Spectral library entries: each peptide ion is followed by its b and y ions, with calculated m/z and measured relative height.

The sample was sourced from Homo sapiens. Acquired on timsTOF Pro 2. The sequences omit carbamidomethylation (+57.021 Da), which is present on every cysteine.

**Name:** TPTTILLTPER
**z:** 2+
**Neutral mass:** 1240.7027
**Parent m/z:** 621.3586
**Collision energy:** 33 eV
  199.108, 29 "b2"
  300.155, 18 "b3"
  401.203, 39 "b4"
  401.214, 67 "y3"
  502.262, 76 "y4"
  514.287, 50 "b5"
  615.346, 90 "y5"
  627.371, 21 "b6"
  728.430, 100 "y6"
  740.455, 21 "b7"
  841.503, 20 "b8"
  841.514, 98 "y7"
  942.562, 10 "y8"
  1043.609, 22 "y9"
END

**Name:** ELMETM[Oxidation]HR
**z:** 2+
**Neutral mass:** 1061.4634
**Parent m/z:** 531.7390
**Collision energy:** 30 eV
  243.134, 36 "b2"
  312.178, 72 "y2"
  459.213, 51 "y3"
  560.261, 100 "y4"
  689.304, 39 "y5"
  820.344, 15 "y6"
END

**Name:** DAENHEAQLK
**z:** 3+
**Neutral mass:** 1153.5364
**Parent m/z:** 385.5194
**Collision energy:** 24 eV
  260.197, 41 "y2"
  363.201, 100 "y6++"
  388.255, 24 "y3"
  420.222, 45 "y7++"
  459.293, 49 "y4"
  484.743, 63 "y8++"
  520.262, 43 "y9++"
  588.335, 65 "y5"
  696.258, 24 "b6"
  725.394, 38 "y6"
END

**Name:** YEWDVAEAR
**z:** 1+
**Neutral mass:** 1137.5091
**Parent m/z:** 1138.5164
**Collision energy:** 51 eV
  246.156, 100 "y2"
  545.304, 75 "y5"
  693.288, 61 "b5"
  764.325, 58 "b6"
  846.410, 69 "y7"
END

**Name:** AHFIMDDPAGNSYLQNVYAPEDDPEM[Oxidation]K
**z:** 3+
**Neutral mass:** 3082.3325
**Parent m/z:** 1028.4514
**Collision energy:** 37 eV
  294.148, 23 "y2"
  356.172, 24 "b3"
  488.700, 81 "y8++"
  520.244, 76 "y4"
  524.219, 61 "y9++"
  605.750, 48 "y10++"
  628.772, 26 "b12++"
  635.271, 24 "y5"
  655.284, 82 "y11++"
  710.304, 54 "b13++"
  712.306, 53 "y12++"
  715.323, 12 "b6"
  750.297, 23 "y6"
  766.846, 35 "b14++"
  776.335, 11 "y13++"
  830.350, 40 "b7"
  830.875, 43 "b15++"
  832.877, 45 "y14++"
  879.340, 24 "y7"
  887.896, 49 "b16++"
  914.409, 29 "y15++"
  937.431, 100 "b17++"
  976.393, 73 "y8"
  998.440, 45 "b9"
  1018.962, 56 "b18++"
  1043.457, 67 "y18++"
  1047.430, 55 "y9"
  1054.481, 79 "b19++"
  1055.462, 47 "b10"
  1078.976, 28 "y19++"
  1103.007, 58 "b20++"
  1169.504, 24 "b11"
  1210.493, 12 "y10"
  1256.536, 11 "b12"
END

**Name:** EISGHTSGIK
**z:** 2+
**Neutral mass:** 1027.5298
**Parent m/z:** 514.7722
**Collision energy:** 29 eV
  243.134, 10 "b2"
  260.197, 2 "y2"
  317.218, 11 "y3"
  330.166, 8 "b3"
  404.250, 21 "y4"
  505.298, 52 "y5"
  524.246, 11 "b5"
  625.294, 11 "b6"
  642.357, 36 "y6"
  699.378, 21 "y7"
  769.348, 17 "b8"
  786.410, 100 "y8"
  882.432, 11 "b9"
  899.495, 2 "y9"
END

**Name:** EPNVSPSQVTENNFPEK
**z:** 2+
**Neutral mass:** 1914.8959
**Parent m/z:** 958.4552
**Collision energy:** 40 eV
  227.103, 100 "b2"
  341.146, 55 "b3"
  373.208, 55 "y3"
  520.277, 94 "y4"
  527.246, 94 "b5"
  877.405, 83 "y7"
END

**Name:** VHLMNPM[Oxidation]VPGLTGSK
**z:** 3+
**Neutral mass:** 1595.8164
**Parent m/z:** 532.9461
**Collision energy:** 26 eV
  350.219, 51 "b3"
  420.199, 78 "b7++"
  481.259, 73 "b4"
  562.320, 49 "y6"
  595.302, 100 "b5"
  659.372, 24 "y7"
  839.390, 53 "b7"
END

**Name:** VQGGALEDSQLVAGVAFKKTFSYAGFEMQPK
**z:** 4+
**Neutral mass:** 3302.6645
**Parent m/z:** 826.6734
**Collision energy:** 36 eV
  228.134, 62 "b2"
  342.177, 73 "b4"
  413.214, 41 "b5"
  503.265, 21 "y4"
  526.298, 17 "b6"
  632.307, 48 "y5"
  655.341, 100 "b7"
  703.326, 71 "y12++"
  770.368, 17 "b8"
  779.376, 67 "y6"
  836.397, 33 "y7"
  907.434, 56 "y8"
  940.474, 55 "y16++"
  985.458, 15 "b10"
  1018.519, 73 "y18++"
  1054.038, 45 "y19++"
  1070.498, 35 "y9"
  1098.543, 59 "b11"
  1103.572, 79 "y20++"
  1160.114, 21 "y21++"
  1405.646, 65 "y12"
END

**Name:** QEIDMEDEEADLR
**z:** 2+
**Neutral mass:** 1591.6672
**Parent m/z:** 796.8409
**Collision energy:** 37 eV
  258.108, 18 "b2"
  288.203, 20 "y2"
  371.193, 46 "b3"
  403.230, 46 "y3"
  474.267, 48 "y4"
  486.219, 39 "b4"
  603.310, 36 "y5"
  617.260, 8 "b5"
  732.352, 41 "y6"
  746.303, 8 "b6"
  847.379, 100 "y7"
  861.329, 32 "b7"
  976.422, 18 "y8"
  1107.462, 22 "y9"
  1222.489, 21 "y10"
  1335.573, 9 "y11"
END

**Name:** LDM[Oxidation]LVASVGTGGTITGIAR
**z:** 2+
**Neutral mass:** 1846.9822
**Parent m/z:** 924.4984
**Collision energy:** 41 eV
  229.118, 35 "b2"
  246.156, 13 "y2"
  359.240, 73 "y3"
  376.154, 75 "b3"
  416.262, 51 "y4"
  489.238, 32 "b4"
  517.309, 14 "y5"
  588.306, 83 "b5"
  630.393, 25 "y6"
  659.343, 100 "b6"
  731.441, 23 "y7"
  746.375, 36 "b7"
  788.462, 12 "y8"
  845.444, 40 "b8"
  845.484, 12 "y9"
  946.532, 37 "y10"
  1003.513, 37 "b10"
  1003.553, 63 "y11"
  1060.534, 27 "b11"
  1102.621, 31 "y12"
  1189.654, 13 "y13"
  1260.691, 29 "y14"
  1359.759, 12 "y15"
END

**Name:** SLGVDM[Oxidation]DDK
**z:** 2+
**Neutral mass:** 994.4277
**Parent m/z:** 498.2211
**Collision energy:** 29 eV
  258.145, 33 "b3"
  377.167, 42 "y3"
  524.202, 49 "y4"
  639.229, 22 "y5"
  738.297, 37 "y6"
  795.319, 100 "y7"
END

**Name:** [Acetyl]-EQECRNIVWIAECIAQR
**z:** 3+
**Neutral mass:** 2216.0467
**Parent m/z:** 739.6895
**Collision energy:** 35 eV
  388.690, 100 "y6++"
  424.208, 25 "y7++"
  480.750, 58 "y8++"
  629.288, 59 "b9++"
  685.830, 43 "b10++"
  721.348, 40 "b11++"
  776.372, 52 "y6"
  847.409, 23 "y7"
  960.493, 11 "y8"
END